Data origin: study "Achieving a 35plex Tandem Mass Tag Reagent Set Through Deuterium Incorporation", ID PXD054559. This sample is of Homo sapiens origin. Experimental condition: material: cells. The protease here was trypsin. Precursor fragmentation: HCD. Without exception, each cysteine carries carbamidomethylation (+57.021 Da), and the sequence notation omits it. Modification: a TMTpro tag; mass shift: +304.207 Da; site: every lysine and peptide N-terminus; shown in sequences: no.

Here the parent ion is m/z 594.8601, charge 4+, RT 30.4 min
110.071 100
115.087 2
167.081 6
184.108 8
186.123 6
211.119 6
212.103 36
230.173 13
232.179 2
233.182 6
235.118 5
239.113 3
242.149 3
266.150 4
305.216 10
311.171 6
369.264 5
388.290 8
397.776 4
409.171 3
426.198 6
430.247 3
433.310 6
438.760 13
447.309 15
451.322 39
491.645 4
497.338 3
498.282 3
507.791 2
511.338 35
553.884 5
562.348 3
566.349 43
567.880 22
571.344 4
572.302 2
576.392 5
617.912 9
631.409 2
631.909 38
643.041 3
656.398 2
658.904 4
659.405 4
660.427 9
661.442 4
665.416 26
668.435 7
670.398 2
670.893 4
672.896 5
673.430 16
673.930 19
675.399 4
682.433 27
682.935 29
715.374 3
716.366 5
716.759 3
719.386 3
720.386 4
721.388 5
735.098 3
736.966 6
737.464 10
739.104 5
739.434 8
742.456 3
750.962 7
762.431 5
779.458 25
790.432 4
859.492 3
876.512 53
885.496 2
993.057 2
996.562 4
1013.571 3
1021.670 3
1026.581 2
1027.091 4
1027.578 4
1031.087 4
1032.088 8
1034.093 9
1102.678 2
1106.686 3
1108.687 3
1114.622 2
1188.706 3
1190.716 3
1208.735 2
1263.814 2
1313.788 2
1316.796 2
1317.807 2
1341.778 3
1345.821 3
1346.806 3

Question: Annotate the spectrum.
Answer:
110.071	immonium H
184.108	internal PN-CO
211.119	internal TH-CO
212.103	internal PN
235.118	internal HP
239.113	internal TH
242.149	internal QL
305.216	tag ion
311.171	internal PNV
369.264	b1++
397.776	b2++
426.198	internal PNVD
430.247	y5-NH3++
433.310	y1-H2O
438.760	y5++
447.309	b3++
451.322	y1
498.282	y6-H2O++
511.338	b4++
566.349	y2
567.880	b5++
571.344	b10+++
631.909	b6++
665.416	y3
673.430	b7-H2O++
673.930	b7-H2O++ M+1
682.433	b7++
682.935	b7++ M+1
742.456	b8-NH3++
750.962	b8++
762.431	y4-NH3
779.458	y4
859.492	y5-NH3
876.512	y5
1013.571	y6
1021.670	b4
1114.622	y7

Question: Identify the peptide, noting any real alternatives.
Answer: {"KGVQLQTHPNVDK": "firm"}

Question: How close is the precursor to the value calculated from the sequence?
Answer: The calculated m/z equals 594.8599; accordingly, the error equals +0.3 ppm.

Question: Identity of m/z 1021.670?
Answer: m/z 1021.670 is assigned as b4, that is, the first 4 residues (KGVQ), charge 1+.